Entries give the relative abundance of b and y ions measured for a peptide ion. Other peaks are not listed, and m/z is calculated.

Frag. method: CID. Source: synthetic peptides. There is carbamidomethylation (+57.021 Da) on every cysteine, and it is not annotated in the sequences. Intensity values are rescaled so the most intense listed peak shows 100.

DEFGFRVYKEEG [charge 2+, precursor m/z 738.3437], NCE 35
245.08/6.8 <b2>; 334.12/4.2 <y3>; 392.15/1.9 <b3>; 426.21/0.9 <b7^2+>; 440.73/0.7 <y7^2+>; 449.17/6.1 <b4>; 462.22/17.7 <y4>; 507.74/0.2 <b8^2+>; 514.26/11.2 <y8^2+>; 542.77/8.2 <y9^2+>;
571.79/2.6 <b9^2+>; 596.24/2.3 <b5>; 616.31/74.3 <y10^2+>; 625.28/12.3 <y5>; 636.31/100.0 <b10^2+>; 680.83/72.9 <y11^2+>; 700.83/53.9 <b11^2+>; 724.35/5.1 <y6>; 752.34/16.2 <b6>; 851.40/23.3 <b7>;
880.45/12.2 <y7>; 1014.47/60.6 <b8>; 1027.52/13.9 <y8>; 1084.54/18.3 <y9>; 1142.56/57.9 <b9>; 1231.61/6.8 <y10>; 1271.61/6.7 <b10>

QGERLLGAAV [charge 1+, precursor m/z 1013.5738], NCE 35
315.13/1.1 <b3>; 317.18/0.4 <y4>; 430.27/1.1 <y5>; 471.23/9.7 <b4>; 543.35/1.9 <y6>; 584.32/7.5 <b5>; 697.40/13.2 <b6>; 699.45/100.0 <y7>; 754.42/8.1 <b7>; 825.46/14.3 <b8>;
828.49/58.7 <y8>; 885.52/7.5 <y9>; 896.49/91.9 <b9>

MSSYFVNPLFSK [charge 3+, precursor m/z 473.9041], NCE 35
147.11/0.4 <y1>; 191.11/6.2 <y3^2+>; 219.08/14.0 <b2>; 234.14/0.4 <y2>; 247.65/1.5 <y4^2+>; 296.18/57.2 <y5^2+>; 306.11/1.0 <b3>; 353.20/64.4 <y6^2+>; 381.21/17.4 <y3>; 402.73/16.0 <y7^2+>;
476.27/0.5 <y8^2+>; 494.30/6.1 <y4>; 557.80/1.8 <y9^2+>; 591.35/94.8 <y5>; 601.32/18.7 <y10^2+>; 616.24/100.0 <b5>; 644.83/20.6 <y11^2+>; 705.39/73.1 <y6>; 715.31/29.5 <b6>; 804.46/5.5 <y7>;
829.35/13.5 <b7>; 926.41/2.0 <b8>; 951.53/1.2 <y8>; 1039.49/0.2 <b9>; 1114.59/0.1 <y9>

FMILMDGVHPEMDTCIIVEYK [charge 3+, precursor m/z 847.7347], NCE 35
279.12/9.4 <b2>; 310.18/1.7 <y2>; 382.73/0.5 <y6^2+>; 392.20/7.8 <b3>; 439.22/0.7 <y3>; 505.28/3.9 <b4>; 513.27/0.4 <y8^2+>; 538.29/3.8 <y4>; 571.28/0.5 <b10^2+>; 636.30/4.2 <y10^2+>;
636.32/4.2 <b5>; 651.37/3.2 <y5>; 701.32/2.5 <b12^2+>; 749.35/8.3 <y12^2+>; 751.35/4.5 <b6>; 758.84/1.7 <b13^2+>; 764.46/1.7 <y6>; 817.88/7.3 <y13^2+>; 867.42/2.6 <y14^2+>; 889.37/1.3 <b15^2+>;
895.93/13.6 <y15^2+>; 907.44/3.2 <b8>; 924.49/0.7 <y7>; 945.92/0.8 <b16^2+>; 953.44/20.0 <y16^2+>; 1002.46/0.7 <b17^2+>; 1018.96/60.4 <y17^2+>; 1025.53/2.8 <y8>; 1044.50/2.7 <b9>; 1051.99/2.4 <b18^2+>;
1075.50/71.7 <y18^2+>; 1116.51/1.1 <b19^2+>; 1132.04/100.0 <y19^2+>; 1140.56/2.3 <y9>; 1141.55/1.7 <b10>; 1197.56/3.4 <y20^2+>; 1198.05/3.4 <b20^2+>; 1270.60/0.3 <b11>; 1271.60/0.4 <y10>; 1400.64/0.2 <y11>;
1401.64/0.7 <b12>; 1497.70/1.6 <y12>; 1617.71/0.6 <b14>; 1634.76/0.1 <y13>

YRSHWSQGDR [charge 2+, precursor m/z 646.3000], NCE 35
290.15/0.6 <y2>; 320.17/11.8 <b2>; 347.17/4.7 <y3>; 407.20/2.2 <b3>; 409.19/0.9 <b6^2+>; 443.20/4.2 <y7^2+>; 475.23/3.6 <y4>; 544.26/16.4 <b4>; 559.24/15.8 <b9^2+>; 562.26/18.2 <y5>;
564.77/10.6 <y9^2+>; 730.34/14.3 <b5>; 748.34/23.8 <y6>; 817.37/4.2 <b6>; 885.40/17.8 <y7>; 945.43/7.4 <b7>; 972.43/40.8 <y8>; 1002.45/1.7 <b8>; 1117.48/100.0 <b9>; 1128.53/0.8 <y9>

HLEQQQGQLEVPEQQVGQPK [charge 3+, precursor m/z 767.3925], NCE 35
244.17/8.7 <y2>; 251.15/0.4 <b2>; 318.66/0.1 <b5^2+>; 372.22/3.7 <y3>; 380.19/1.4 <b3>; 382.69/0.9 <b6^2+>; 411.20/1.9 <b7^2+>; 429.25/9.0 <y4>; 457.24/0.6 <y8^2+>; 475.23/3.1 <b8^2+>;
505.77/47.9 <y9^2+>; 508.25/3.1 <b4>; 528.31/4.4 <y5>; 531.77/14.4 <b9^2+>; 555.30/11.4 <y10^2+>; 596.29/49.3 <b10^2+>; 619.82/3.0 <y11^2+>; 636.31/9.4 <b5>; 645.83/56.7 <b11^2+>; 656.37/4.2 <y6>;
676.36/2.5 <y12^2+>; 694.35/2.6 <b12^2+>; 740.39/2.2 <y13^2+>; 758.87/4.3 <b13^2+>; 784.43/3.1 <y7>; 821.39/1.7 <b7>; 822.90/2.5 <b14^2+>; 832.93/1.1 <y15^2+>; 886.93/8.4 <b15^2+>; 896.96/0.4 <y16^2+>;
913.47/1.7 <y8>; 936.47/24.8 <b16^2+>; 949.45/7.8 <b8>; 960.99/0.7 <y17^2+>; 964.98/27.7 <b17^2+>; 1010.53/95.8 <y9>; 1025.51/0.6 <y18^2+>; 1029.01/100.0 <b18^2+>; 1062.53/3.2 <b9>; 1077.53/0.7 <b19^2+>;
1109.59/8.9 <y10>; 1191.58/9.0 <b10>; 1238.64/3.6 <y11>; 1290.64/23.1 <b11>; 1351.72/1.0 <y12>; 1387.70/0.6 <b12>; 1479.78/0.1 <y13>; 1516.74/0.2 <b13>; 1536.80/0.1 <y14>; 1644.80/0.2 <b14>;
1772.86/0.1 <b15>

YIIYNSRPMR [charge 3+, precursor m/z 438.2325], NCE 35
153.58/0.1 <y2^2+>; 175.12/1.2 <y1>; 202.11/0.2 <y3^2+>; 277.15/100.0 <b2>; 280.16/0.5 <y4^2+>; 306.16/0.3 <y2>; 323.68/2.7 <y5^2+>; 380.70/6.2 <y6^2+>; 390.24/10.3 <b3>; 403.21/5.5 <y3>;
455.74/4.1 <b7^2+>; 462.23/63.2 <y7^2+>; 504.27/0.4 <b8^2+>; 553.30/1.2 <b4>; 559.31/0.2 <y4>; 569.79/0.3 <b9^2+>; 575.31/30.3 <y9^2+>; 646.35/0.2 <y5>; 667.34/0.4 <b5>; 754.38/0.1 <b6>;
760.39/0.1 <y6>; 910.48/0.1 <b7>

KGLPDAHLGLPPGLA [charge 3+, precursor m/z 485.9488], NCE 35
150.11/0.1 <b3^2+>; 186.12/0.8 <b2>; 203.14/1.7 <y2>; 256.15/0.5 <b5^2+>; 260.16/0.3 <y3>; 299.21/0.3 <b3>; 357.21/1.6 <y4>; 360.20/0.3 <b7^2+>; 396.26/2.0 <b4>; 437.76/0.3 <y9^2+>;
445.25/1.1 <b9^2+>; 454.27/7.6 <y5>; 473.28/0.3 <y10^2+>; 501.79/18.2 <b10^2+>; 511.29/1.6 <b5>; 530.79/0.3 <y11^2+>; 567.35/0.3 <y6>; 579.32/0.3 <y12^2+>; 582.32/3.2 <b6>; 598.84/1.0 <b12^2+>;
624.37/0.1 <y7>; 627.35/100.0 <b13^2+>; 635.86/0.4 <y13^2+>; 664.37/0.5 <y14^2+>; 683.90/72.3 <b14^2+>; 719.38/0.2 <b7>; 737.46/0.6 <y8>; 832.47/0.1 <b8>; 874.51/0.1 <y9>; 889.49/0.1 <b9>;
1002.57/0.6 <b10>; 1099.63/0.1 <b11>

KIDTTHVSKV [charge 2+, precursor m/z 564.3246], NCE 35
242.19/4.2 <b2>; 246.18/9.6 <y2>; 280.16/0.1 <b5^2+>; 285.17/0.2 <y5^2+>; 333.21/23.9 <y3>; 348.69/2.0 <b6^2+>; 357.21/15.1 <b3>; 386.22/0.6 <y7^2+>; 398.22/3.2 <b7^2+>; 432.28/13.0 <y4>;
441.74/11.1 <b8^2+>; 443.74/2.4 <y8^2+>; 458.26/2.5 <b4>; 500.28/13.3 <y9^2+>; 505.79/100.0 <b9^2+>; 559.31/0.4 <b5>; 569.34/2.6 <y5>; 670.39/5.5 <y6>; 696.37/13.5 <b6>; 771.44/23.0 <y7>;
795.44/51.6 <b7>; 882.47/31.9 <b8>; 886.46/43.4 <y8>; 999.55/30.1 <y9>; 1010.56/1.3 <b9>

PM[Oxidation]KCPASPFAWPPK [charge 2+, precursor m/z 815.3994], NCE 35
244.17/4.5 <y2>; 245.10/4.9 <b2>; 341.22/45.1 <y3>; 373.19/13.0 <b3>; 443.20/7.1 <b8^2+>; 465.25/3.3 <y8^2+>; 516.74/7.4 <b9^2+>; 527.30/20.3 <y4>; 533.22/19.7 <b4>; 549.29/1.6 <y10^2+>;
552.25/12.0 <b10^2+>; 598.33/21.5 <y5>; 629.31/9.8 <y11^2+>; 630.27/9.9 <b5>; 645.29/11.7 <b11^2+>; 693.36/43.2 <y12^2+>; 693.82/43.2 <b12^2+>; 701.31/35.2 <b6>; 742.35/32.0 <b13^2+>; 745.40/15.0 <y6>;
766.87/32.0 <y13^2+>; 788.34/38.5 <b7>; 842.46/18.2 <y7>; 885.40/1.3 <b8>; 929.49/16.5 <y8>; 1000.53/4.9 <y9>; 1032.46/3.4 <b9>; 1097.58/100.0 <y10>; 1103.50/4.1 <b10>; 1257.61/39.9 <y11>;
1289.58/41.8 <b11>; 1385.70/19.3 <y12>; 1386.63/11.7 <b12>; 1483.69/8.0 <b13>; 1532.74/0.6 <y13>

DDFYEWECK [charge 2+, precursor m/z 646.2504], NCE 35
231.06/9.5 <b2>; 307.14/17.3 <y2>; 376.16/0.5 <y5^2+>; 378.13/48.0 <b3>; 436.19/28.2 <y3>; 457.69/1.0 <y6^2+>; 531.22/60.2 <y7^2+>; 541.19/28.1 <b4>; 588.74/4.9 <y8^2+>; 622.27/85.2 <y4>;
670.24/38.4 <b5>; 751.31/100.0 <y5>; 856.31/25.0 <b6>; 914.37/92.6 <y6>; 985.36/15.1 <b7>; 1061.44/27.8 <y7>; 1145.39/14.9 <b8>

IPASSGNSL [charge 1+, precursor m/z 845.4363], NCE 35
282.18/2.4 <b3>; 333.18/0.8 <y3>; 369.21/9.9 <b4>; 390.20/1.1 <y4>; 456.25/7.9 <b5>; 477.23/9.8 <y5>; 513.27/8.6 <b6>; 564.26/33.4 <y6>; 627.31/47.6 <b7>; 635.30/12.0 <y7>;
714.34/49.1 <b8>; 732.35/100.0 <y8>